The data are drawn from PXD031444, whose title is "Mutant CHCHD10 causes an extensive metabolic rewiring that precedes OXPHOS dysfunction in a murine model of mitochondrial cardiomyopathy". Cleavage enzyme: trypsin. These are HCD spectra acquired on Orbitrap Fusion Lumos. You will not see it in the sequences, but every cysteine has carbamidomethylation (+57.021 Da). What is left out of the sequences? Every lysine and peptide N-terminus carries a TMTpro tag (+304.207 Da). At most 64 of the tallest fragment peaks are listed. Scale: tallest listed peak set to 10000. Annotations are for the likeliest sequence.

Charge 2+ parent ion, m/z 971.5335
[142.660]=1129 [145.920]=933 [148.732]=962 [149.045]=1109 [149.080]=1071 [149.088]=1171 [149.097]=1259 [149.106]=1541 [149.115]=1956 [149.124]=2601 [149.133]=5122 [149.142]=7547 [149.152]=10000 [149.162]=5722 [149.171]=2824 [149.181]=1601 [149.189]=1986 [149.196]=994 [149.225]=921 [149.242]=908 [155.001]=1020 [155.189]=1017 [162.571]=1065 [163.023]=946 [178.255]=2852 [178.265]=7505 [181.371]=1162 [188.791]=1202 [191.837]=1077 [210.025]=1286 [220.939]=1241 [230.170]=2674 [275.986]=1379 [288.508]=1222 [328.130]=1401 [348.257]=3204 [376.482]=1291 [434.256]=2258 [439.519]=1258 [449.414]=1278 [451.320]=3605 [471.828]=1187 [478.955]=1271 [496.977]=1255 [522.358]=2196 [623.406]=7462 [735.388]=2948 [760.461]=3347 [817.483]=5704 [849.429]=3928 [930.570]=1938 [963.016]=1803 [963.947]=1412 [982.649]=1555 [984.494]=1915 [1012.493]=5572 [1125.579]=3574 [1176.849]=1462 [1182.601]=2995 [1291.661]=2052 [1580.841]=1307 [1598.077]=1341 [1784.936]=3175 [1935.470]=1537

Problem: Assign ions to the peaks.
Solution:
ion	m/z
b(1)	434.26
y(1)	451.32
y(2)	522.36
y(3)	623.41
b(4)	735.39
y(4)	760.46
y(5)	817.48
b(5)	849.43
y(6)	930.57
prec-NH3^2	963.02
a(6)	984.49
b(6)	1012.49
b(7)	1125.58
b(8)	1182.60

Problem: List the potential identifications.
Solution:
1. ETAENYLGHTAK (0.99)

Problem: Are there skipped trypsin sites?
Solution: No site was missed.